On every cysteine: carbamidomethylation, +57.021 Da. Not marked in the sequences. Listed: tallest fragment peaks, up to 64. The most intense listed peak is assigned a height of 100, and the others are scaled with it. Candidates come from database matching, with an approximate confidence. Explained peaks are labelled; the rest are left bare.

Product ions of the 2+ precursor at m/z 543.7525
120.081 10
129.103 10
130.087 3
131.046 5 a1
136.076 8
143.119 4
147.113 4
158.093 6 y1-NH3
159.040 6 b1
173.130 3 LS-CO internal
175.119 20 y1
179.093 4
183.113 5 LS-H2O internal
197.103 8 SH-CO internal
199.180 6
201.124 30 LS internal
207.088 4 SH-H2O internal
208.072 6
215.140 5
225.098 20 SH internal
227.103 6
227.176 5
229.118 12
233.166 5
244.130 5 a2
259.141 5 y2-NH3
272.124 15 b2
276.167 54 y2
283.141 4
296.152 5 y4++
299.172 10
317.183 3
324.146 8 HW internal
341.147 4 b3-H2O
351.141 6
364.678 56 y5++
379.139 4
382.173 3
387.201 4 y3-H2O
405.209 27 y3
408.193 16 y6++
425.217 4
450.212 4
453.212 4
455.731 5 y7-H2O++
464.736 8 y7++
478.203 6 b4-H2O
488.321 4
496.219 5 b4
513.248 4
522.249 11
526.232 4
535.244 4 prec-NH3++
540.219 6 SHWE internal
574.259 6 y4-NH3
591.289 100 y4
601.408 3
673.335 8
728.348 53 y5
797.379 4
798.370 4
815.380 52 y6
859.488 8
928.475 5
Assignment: (+43.01)-DLSHWETR (99%)
Modifications: carbamylation on the N-terminus | Precursor error: +1.3 ppm | Matched intensity: 75% | Bond coverage: 7 of 7 | Protein: Transport and Golgi organization protein 2 homolog (TANGO2, Q6ICL3) | Residues: 261-268 | Neutral mass: 1085.490 Da

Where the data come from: organism=Homo sapiens. The protein sample was treated with trypsin for digestion. Fragmentation was carried out by HCD.